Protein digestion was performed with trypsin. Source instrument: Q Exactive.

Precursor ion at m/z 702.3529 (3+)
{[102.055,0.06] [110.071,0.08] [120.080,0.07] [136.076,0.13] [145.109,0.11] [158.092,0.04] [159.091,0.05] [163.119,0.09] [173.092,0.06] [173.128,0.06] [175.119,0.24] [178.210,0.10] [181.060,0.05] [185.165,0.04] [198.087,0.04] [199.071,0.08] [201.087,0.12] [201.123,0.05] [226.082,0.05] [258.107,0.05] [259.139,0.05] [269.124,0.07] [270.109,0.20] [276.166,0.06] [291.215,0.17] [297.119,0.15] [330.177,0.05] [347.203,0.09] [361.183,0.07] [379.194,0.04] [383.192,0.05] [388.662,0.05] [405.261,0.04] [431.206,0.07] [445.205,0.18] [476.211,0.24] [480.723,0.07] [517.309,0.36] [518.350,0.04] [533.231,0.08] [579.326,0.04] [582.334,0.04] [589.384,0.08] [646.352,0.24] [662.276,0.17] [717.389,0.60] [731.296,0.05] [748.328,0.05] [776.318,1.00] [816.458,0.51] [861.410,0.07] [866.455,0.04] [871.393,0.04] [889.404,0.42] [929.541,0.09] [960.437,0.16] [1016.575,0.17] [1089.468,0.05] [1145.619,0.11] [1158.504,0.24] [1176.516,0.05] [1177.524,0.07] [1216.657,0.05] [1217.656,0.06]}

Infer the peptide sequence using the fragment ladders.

The neutral mass is 2104.037 Da for the 3+ precursor at m/z 702.3529.

y ladder as read from the C-terminus, with water plus a proton (19.018) as the base:
y1 175.119: +156.101 = R
y2 276.166: +101.047 = T
y3 347.203: +71.037 = A
y5 517.309: +170.106 = possibly A + V, or G + L/I (order not shown)
y6 646.352: +129.043 = E
y7 717.389: +71.037 = A
y8 816.458: +99.069 = V
y9 929.541: +113.083 = L/I
y10 1016.575: +87.034 = S
y11 1145.619: +129.044 = E
y12 1216.657: +71.038 = A
From the final y ion to the full peptide (MH+): 888.39 = an unread stretch

Beginning at a proton (1.007), read the b ions from the N-terminus:
b2 361.183: +360.176 = possibly D + T, or E + S, after taking off the terminal +144.10 (order not shown)
b3 476.211: +115.028 = possibly D
b4 533.231: +57.020 = G
b5 662.276: +129.045 = E
b6 776.318: +114.042 = N
b7 889.404: +113.086 = L/I
b8 960.437: +71.033 = A
b10 1176.516: +216.079 = possibly D + T, or E + S (order not shown)

The steps fix {360.176}{115.028}GENLAESLVAE{170.106}ATR, where a mass stands for residues that they leave open. Leu and Ile weigh the same, so both are written L.

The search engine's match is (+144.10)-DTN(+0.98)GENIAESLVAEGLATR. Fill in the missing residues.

Gap 360.176 -> (+144.10)-DT (360.177)
Gap 115.028 -> N(+0.98) (115.027)
Gap 170.106 -> GL (170.106)
The whole peptide comes to 2104.041 Da, against 2104.037 measured.

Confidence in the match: 99%
Identified fragments: 102.055 is E immonium, 145.109 is cleaved tag, 158.092 is y1-NH3, 173.092 is int(AT), 173.128 is int(SL-CO), 175.119 is y1, 201.087 is int(AE), 201.123 is int(SL), 258.107 is int(AEG), 259.139 is y2-NH3, 276.166 is y2, 330.177 is y3-NH3, 347.203 is y3, 361.183 is b2, 476.211 is b3, 517.309 is y5, 533.231 is b4, 646.352 is y6, 662.276 is b5, 717.389 is y7, 748.328 is a6, 776.318 is b6, 816.458 is y8, 861.410 is a7, 871.393 is b7-H2O, 889.404 is b7, 929.541 is y9, 960.437 is b8, 1016.575 is y10, 1145.619 is y11, 1158.504 is b10-H2O, 1176.516 is b10, 1177.524 is b10 isotope, 1216.657 is y12, 1217.656 is y12 isotope